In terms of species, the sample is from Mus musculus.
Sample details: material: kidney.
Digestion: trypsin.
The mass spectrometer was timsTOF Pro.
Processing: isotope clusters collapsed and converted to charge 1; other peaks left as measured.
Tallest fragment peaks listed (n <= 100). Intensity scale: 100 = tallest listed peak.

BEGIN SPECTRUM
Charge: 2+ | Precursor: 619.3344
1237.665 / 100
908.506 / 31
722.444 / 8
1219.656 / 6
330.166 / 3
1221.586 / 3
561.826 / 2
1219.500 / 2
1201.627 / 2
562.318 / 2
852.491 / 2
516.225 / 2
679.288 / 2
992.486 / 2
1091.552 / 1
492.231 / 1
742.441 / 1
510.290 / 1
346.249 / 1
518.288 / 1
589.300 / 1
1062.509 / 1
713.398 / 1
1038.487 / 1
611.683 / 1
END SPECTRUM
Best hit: DK[hydroxyisobutyryl]GEYTLVVK (good, 90%)
Precursor mass error: -4.8 ppm | Intensity explained: 84% | Protein: Filamin-A (Flna, Q8BTM8) | Species: Mus musculus | Observed mass: 1236.654 Da
Peak annotations: 1237.665 (p) | 908.506 (y8) | 722.444 (y6) | 330.166 (b2) | 561.826 (y9²⁺) | 516.225 (b4) | 679.288 (b5) | 992.486 (b8) | 1091.552 (b9)